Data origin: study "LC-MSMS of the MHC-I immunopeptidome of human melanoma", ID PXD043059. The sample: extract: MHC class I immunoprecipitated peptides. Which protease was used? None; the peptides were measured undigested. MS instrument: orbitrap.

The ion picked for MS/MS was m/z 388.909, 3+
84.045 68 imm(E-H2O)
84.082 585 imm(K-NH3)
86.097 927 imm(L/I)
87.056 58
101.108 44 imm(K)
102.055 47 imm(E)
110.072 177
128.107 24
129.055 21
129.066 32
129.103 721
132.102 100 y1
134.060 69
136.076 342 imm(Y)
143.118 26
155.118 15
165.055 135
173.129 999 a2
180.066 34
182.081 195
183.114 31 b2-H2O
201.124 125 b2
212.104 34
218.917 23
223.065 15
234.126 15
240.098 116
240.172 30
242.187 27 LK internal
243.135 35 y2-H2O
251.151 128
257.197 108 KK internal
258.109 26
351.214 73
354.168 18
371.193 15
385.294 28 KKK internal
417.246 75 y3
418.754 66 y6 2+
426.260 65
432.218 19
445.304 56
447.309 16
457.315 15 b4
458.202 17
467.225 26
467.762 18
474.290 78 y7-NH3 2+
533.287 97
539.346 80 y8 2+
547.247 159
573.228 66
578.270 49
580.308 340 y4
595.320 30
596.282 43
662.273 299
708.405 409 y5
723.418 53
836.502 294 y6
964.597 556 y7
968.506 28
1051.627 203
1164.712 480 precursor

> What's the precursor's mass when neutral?
It is 1163.705 Da, since (m/z − 1.00728) × 3 gives that value.

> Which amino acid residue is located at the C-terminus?
That is leucine or isoleucine (L/I).

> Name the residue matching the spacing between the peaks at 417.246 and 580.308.
Gap: 163.062 | Match: tyrosine (Y) | Residue mass: 163.063

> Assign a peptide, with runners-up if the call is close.
SLKKKYREL
Chance of being right: 99%